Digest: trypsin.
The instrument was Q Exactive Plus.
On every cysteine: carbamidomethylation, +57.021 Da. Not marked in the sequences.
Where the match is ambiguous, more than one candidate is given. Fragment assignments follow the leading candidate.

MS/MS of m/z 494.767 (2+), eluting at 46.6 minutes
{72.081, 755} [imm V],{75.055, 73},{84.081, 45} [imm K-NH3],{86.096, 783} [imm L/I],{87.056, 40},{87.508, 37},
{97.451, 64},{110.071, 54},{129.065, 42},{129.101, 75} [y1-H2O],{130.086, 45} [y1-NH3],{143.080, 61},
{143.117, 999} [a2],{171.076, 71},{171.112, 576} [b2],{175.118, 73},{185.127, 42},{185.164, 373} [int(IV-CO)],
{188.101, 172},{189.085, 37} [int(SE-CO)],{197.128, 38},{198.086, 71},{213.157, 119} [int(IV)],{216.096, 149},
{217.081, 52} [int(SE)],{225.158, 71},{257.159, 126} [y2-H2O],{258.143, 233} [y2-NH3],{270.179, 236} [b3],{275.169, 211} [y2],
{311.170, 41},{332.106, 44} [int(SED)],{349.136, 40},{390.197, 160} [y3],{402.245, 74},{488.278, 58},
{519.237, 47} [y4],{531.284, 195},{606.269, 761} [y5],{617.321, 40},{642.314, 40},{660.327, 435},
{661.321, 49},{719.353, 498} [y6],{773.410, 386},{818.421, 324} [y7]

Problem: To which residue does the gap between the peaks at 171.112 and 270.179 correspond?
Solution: That is a gap of 99.067, so it matches valine (V) (residue mass 99.068).

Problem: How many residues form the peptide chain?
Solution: 9 residues in total.

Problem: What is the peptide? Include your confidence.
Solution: GIVISEDQK
Conf.: very strong, 99%

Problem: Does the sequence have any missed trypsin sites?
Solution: None.

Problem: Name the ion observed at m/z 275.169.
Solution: The peak at m/z 275.169 comes from y2, that is, the last 2 residues (QK), charge 1+.

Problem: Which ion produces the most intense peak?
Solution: The peak at m/z 143.117 is the ion a2, which here means the first 2 residues (GI), charge 1+, minus CO.